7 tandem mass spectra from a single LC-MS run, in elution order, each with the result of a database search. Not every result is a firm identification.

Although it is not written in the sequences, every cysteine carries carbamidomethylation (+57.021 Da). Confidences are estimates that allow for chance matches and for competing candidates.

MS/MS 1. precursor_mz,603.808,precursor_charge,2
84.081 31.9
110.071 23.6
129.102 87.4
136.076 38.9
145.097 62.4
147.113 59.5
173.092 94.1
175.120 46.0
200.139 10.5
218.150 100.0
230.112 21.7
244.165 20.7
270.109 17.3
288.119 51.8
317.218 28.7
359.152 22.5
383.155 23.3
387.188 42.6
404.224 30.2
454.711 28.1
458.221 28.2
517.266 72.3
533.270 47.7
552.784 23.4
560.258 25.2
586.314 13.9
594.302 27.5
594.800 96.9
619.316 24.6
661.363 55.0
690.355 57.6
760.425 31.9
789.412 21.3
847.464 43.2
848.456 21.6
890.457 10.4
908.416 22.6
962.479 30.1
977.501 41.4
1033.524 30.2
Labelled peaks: 175.12 (y(1)+), 404.22 (y(4)+), 533.27 (y(5)+), 661.36 (y(6)+), 760.43 (y(7)+), 847.46 (y(8)+), 962.48 (y(9)+), 1033.52 (y(10)+), 517.27 (y(10)++), 552.78 (y(11)++), 173.09 (b(2)+), 359.15 (b(4)+), 145.10 (a(2)+), 594.30 (prec-H2O++), 594.80 (prec-NH3++), 230.11 (int SAA), 270.11 (int ESA-H2O), 288.12 (int ESA), 84.08 (imm(K-NH3))
Possible sequences:
  TAADSVKESAAR as its M+1 isotope | secure
PTMs: none
Measured neutral mass: 1205.601 Da (M+1 peak)

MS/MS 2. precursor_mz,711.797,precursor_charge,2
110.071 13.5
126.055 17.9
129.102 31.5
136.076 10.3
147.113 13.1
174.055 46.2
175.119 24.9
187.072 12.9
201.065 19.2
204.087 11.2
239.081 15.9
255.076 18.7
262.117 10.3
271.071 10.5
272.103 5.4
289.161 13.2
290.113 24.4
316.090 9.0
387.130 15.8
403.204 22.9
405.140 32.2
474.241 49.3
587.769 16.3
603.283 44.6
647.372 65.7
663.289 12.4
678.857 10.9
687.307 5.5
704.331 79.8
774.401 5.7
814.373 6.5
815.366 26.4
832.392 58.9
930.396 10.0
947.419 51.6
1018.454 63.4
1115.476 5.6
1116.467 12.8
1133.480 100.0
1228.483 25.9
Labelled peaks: 175.12 (y(1)+), 289.16 (y(2)+), 403.20 (y(3)+), 474.24 (y(4)+), 603.28 (y(5)+), 704.33 (y(6)+), 832.39 (y(7)+), 947.42 (y(8)+), 1018.45 (y(9)+), 1133.48 (y(10)+), 290.11 (b(2)+), 405.14 (b(3)+), 687.31 (y(6)-NH3+), 814.37 (y(7)-H2O+), 815.37 (y(7)-NH3+), 930.40 (y(8)-NH3+), 1115.48 (y(10)-H2O+), 272.10 (b(2)-H2O+), 387.13 (b(3)-H2O+), 262.12 (a(2)+), 187.07 (int DA)
Possible sequences:
  AW[Dioxidation]DADQTEANNR | probable
PTMs: dioxidation on W2
Protein: Cadherin-related family member 2 (CDHR2, Q9BYE9)
Taxon: Homo sapiens
Measured neutral mass: 1421.579 Da

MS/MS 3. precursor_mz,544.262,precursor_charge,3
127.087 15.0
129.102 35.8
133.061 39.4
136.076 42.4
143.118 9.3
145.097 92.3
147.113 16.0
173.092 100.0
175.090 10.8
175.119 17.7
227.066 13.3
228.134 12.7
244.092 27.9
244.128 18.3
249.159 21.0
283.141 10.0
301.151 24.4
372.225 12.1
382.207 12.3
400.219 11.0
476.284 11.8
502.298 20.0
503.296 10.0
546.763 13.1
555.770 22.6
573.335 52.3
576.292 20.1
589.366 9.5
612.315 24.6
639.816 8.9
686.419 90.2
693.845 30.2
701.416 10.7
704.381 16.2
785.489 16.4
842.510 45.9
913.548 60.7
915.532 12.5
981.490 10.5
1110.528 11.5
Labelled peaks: 147.11 (y(1)+), 228.13 (b(2)+), 981.49 (b(9)+), 1110.53 (b(10)+), 129.10 (y(1)-H2O+), 244.13 (y(2)-H2O+)
Possible sequences:
  QVEPVTQAQEEEDK as its M+1 isotope | uncertain
Measured neutral mass: 1629.764 Da (M+1 peak)

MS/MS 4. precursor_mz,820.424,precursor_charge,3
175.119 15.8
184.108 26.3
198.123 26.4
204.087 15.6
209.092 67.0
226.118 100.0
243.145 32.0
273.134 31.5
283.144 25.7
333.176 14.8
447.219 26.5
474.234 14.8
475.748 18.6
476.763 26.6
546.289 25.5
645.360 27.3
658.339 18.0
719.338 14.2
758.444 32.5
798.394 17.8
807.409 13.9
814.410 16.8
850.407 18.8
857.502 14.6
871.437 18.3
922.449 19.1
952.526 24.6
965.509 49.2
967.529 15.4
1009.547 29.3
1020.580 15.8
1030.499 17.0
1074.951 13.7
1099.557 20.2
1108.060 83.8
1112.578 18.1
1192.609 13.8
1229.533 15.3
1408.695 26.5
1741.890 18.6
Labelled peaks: 333.18 (y(3)+), 447.22 (y(4)+), 546.29 (y(5)+), 645.36 (y(6)+), 758.44 (y(7)+), 857.50 (y(8)+), 1020.58 (y(9)+), 1192.61 (y(11)+), 1408.70 (y(13)+), 1741.89 (y(16)+), 871.44 (y(16)++), 1108.06 (y(20)++), 243.15 (b(2)+), 475.75 (b(8)++), 719.34 (b(13)++), 850.41 (b(15)++), 814.41 (y(15)-NH3++), 1099.56 (y(20)-NH3++), 226.12 (b(2)-NH3+), 474.23 (int PQFT)
Possible sequences:
  NKPQFTPHVDTGDYVIVVNADK as its M+2 isotope | secure
PTMs: none
Measured neutral mass: 2458.250 Da (M+2 peak)

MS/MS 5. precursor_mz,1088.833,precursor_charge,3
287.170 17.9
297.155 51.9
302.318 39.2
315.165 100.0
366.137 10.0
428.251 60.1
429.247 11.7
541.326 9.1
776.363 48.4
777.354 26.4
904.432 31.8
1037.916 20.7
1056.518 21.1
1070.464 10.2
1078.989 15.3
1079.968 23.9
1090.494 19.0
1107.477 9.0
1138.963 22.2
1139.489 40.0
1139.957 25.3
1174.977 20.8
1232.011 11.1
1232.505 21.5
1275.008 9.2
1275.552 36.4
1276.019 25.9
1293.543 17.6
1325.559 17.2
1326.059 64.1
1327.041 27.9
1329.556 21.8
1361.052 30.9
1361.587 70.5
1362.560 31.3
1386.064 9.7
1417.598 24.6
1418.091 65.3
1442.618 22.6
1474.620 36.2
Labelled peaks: 776.36 (y(6)+), 1139.49 (y(20)++), 1174.98 (y(21)++), 1232.01 (y(22)++), 1275.55 (y(23)++), 1326.06 (y(24)++), 1361.59 (y(25)++), 1418.09 (y(26)++), 315.17 (b(3)+), 428.25 (b(4)+), 541.33 (b(5)+), 1417.60 (y(12)-H2O+), 1107.48 (y(20)-CH4SO++), 297.16 (b(3)-H2O+), 287.17 (a(3)+), 1232.51 (y(22)++ iso1)
Possible sequences:
  NTVIIATSNAGFGYESN[Deamidated]STEDADKPELM[Oxidation]DR as its M+2 isotope | favoured
  NTVIIATSN[Deamidated]AGFGYESNSTEDADKPELM[Oxidation]DR as its M+2 isotope | outside chance
Measured neutral mass: 3263.477 Da (M+2 peak)

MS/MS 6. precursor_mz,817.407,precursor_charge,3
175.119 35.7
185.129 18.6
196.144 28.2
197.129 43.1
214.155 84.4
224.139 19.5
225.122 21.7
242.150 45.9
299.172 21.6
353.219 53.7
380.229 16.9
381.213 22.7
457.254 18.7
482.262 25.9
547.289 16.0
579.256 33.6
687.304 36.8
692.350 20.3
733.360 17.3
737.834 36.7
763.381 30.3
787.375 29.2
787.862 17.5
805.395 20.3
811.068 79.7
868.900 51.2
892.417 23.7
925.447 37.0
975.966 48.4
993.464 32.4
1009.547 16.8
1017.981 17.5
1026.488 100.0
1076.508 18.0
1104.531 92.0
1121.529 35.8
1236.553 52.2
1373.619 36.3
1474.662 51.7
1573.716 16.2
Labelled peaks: 175.12 (y(1)+), 579.26 (y(5)+), 692.35 (y(6)+), 763.38 (y(7)+), 892.42 (y(8)+), 993.46 (y(9)+), 1121.53 (y(10)+), 1236.55 (y(11)+), 1373.62 (y(12)+), 687.30 (y(12)++), 1474.66 (y(13)+), 737.83 (y(13)++), 1573.72 (y(14)+), 787.38 (y(14)++), 868.90 (y(15)++), 925.45 (y(16)++), 975.97 (y(17)++), 1026.49 (y(18)++), 1104.53 (y(20)++), 242.15 (b(2)+), 299.17 (b(3)+), 1017.98 (y(18)-NH3++), 224.14 (b(2)-H2O+), 225.12 (b(2)-NH3+), 380.23 (b(4)-H2O+), 381.21 (b(4)-NH3+), 482.26 (b(5)-NH3+), 214.16 (a(2)+), 811.07 (prec-H2O+++), 185.13 (int AL)
Possible sequences:
  QLGVTTLYVTHDQTEALTMGDR as its M+1 isotope | secure
PTMs: none
Measured neutral mass: 2449.199 Da (M+1 peak)

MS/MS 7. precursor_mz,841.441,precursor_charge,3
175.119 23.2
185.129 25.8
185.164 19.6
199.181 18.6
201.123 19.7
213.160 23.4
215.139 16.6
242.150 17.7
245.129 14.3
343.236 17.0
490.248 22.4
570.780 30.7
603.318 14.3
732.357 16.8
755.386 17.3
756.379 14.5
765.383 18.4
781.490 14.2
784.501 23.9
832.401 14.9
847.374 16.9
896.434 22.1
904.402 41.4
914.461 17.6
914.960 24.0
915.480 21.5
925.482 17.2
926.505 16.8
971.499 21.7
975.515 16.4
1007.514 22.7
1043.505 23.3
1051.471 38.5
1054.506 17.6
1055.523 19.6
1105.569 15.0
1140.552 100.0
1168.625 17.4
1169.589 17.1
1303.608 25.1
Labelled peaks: 175.12 (y(1)+), 765.38 (y(6)+), 896.43 (y(7)+), 1043.51 (y(8)+), 1140.55 (y(9)+), 570.78 (y(9)++), 1303.61 (y(10)+), 213.16 (b(2)+), 1105.57 (b(11)+), 1054.51 (y(18)-NH3++), 185.16 (a(2)+), 242.15 (int AGI)
Possible sequences:
  LVLATTTYNAGIYPFMNDFITR as its M+1 isotope | probable
PTMs: none
Measured neutral mass: 2521.301 Da (M+1 peak)

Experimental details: The protein sample was treated with trypsin for digestion.